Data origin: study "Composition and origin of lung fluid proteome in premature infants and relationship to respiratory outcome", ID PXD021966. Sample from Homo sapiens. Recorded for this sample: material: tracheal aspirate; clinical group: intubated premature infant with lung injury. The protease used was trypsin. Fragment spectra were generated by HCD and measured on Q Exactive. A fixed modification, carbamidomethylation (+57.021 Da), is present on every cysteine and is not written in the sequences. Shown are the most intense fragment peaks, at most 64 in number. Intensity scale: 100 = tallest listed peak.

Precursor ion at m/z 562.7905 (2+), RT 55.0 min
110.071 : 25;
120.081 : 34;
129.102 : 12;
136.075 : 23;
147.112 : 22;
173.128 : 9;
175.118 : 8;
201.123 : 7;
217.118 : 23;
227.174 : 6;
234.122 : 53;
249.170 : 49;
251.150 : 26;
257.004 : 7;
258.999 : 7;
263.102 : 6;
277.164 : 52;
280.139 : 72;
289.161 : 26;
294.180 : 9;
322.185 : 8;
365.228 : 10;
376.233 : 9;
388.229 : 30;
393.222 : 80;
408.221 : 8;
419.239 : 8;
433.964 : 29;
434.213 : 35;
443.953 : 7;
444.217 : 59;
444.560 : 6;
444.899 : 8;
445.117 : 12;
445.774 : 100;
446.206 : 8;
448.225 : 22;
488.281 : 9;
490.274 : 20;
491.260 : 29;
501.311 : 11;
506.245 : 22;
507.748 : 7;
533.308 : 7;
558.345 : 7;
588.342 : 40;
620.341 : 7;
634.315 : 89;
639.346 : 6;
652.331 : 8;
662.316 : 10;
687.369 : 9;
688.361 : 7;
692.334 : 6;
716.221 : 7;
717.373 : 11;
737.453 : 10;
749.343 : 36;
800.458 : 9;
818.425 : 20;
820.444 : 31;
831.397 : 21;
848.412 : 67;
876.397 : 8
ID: (+26.02)-LHVDPENFK (about even)
Peak labels: Imm-H (110.071) | Imm-F (120.081) | y1-H2O (129.102) | y1 (147.112) | a2 (249.170) | b2 (277.164) | y2 (294.180) | b3 (376.233) | y3 (408.221) | b4 (491.260) | y5 (634.315) | y6 (749.343) | b7 (831.397) | y7 (848.412)